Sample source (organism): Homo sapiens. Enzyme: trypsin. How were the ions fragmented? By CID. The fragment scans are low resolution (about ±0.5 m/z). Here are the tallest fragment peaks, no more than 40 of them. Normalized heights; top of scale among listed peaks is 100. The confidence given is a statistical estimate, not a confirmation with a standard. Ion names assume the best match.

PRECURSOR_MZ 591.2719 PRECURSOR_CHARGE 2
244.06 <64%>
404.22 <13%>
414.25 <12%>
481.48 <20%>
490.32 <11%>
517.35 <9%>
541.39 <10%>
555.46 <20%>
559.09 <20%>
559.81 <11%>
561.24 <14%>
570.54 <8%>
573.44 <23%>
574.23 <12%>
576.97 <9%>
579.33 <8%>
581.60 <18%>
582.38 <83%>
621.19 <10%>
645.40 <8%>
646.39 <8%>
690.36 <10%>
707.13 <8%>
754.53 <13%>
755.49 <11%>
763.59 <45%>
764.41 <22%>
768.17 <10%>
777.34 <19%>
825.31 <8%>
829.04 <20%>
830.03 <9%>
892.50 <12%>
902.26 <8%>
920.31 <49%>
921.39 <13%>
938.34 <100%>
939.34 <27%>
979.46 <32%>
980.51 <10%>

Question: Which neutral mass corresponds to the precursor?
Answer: A neutral mass of 1180.529 Da follows from (m/z − 1.00728) × 2.

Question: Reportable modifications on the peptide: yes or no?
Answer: No, nothing to report.

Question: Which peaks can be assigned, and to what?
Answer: y2 +PK = 244.06 | y4 +GI = 414.25 | y5 +F = 561.24 | y6 +E = 690.36 | y7 +S = 777.34 | y8 +D = 892.50 | y9 +S = 979.46 | y9++ = 490.32 | b6 = 621.19 | b7 +F = 768.17 | b8 +G = 825.31 | b9 +I = 938.34 | b9-H2O = 920.31 | parent-H2O++ = 582.38 | b9-H2O isotope = 921.39 | b9 isotope = 939.34 | y9 isotope = 980.51

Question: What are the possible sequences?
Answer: SDSDSEFGIPK
P(correct): 0.99
Runners-up: nothing close

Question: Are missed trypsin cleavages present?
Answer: No, none.